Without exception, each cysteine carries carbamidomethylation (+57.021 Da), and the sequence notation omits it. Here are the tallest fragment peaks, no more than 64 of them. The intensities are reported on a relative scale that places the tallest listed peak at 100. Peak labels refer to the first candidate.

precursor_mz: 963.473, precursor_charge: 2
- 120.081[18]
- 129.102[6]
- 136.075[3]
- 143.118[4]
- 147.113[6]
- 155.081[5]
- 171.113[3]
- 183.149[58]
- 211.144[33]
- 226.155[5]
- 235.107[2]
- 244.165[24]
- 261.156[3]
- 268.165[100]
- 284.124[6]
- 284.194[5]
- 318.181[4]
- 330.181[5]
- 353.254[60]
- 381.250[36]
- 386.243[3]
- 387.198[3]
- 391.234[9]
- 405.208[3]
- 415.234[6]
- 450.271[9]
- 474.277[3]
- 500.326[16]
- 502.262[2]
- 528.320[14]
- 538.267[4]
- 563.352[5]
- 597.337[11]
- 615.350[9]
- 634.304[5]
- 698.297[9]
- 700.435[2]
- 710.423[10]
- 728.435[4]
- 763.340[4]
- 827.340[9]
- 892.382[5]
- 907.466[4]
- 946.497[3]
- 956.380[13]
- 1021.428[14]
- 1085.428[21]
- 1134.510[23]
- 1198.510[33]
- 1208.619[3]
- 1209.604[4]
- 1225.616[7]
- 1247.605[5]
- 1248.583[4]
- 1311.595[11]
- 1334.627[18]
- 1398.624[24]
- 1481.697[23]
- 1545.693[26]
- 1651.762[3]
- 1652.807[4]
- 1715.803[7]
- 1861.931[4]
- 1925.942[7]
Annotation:
ion	m/z
imm. F	120.08
y(1)-H2O	129.10
internal LG-CO	143.12
y(1)	147.11
internal LG	171.11
a(2)	183.15
b(2)	211.14
y(2)-H2O	226.16
internal FS	235.11
y(2)	244.17
b(3)	268.17
internal LGI	284.19
internal GIF	318.18
a(4)	353.25
b(4)	381.25
y(3)	391.23
a(5)	500.33
b(5)	528.32
y(4)	538.27
b(6)-H2O	597.34
b(6)	615.35
y(5)-CH4SO	634.30
y(5)	698.30
a(7)	700.44
b(7)-H2O	710.42
b(7)	728.44
y(6)-CH4SO	763.34
y(6)	827.34
y(7)-CH4SO	892.38
y(7)	956.38
y(8)-CH4SO	1021.43
y(8)	1085.43
y(9)-CH4SO	1134.51
y(9)	1198.51
y(10)	1311.60
y(11)-CH4SO	1334.63
y(11)	1398.62
y(12)-CH4SO	1481.70
y(12)	1545.69
y(14)	1715.80
precursor	1925.94
Candidate: PLGIFSILEEECM(+15.99)FPK (confidence 99%)
PTMs: oxidation on M13; Elemental formula: C88H136N18O26S2; Calculated monoisotopic mass: 1924.9315 Da; Cleavages seen: 14 of 15; Order not shown by the fragments: P1-L2

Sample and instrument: Source species: Danio rerio. Recorded for this sample: material: larval heads. The proteins were cleaved with trypsin. Source instrument: Q Exactive. Fragments with a clear isotope pattern were recalculated as singly charged ions.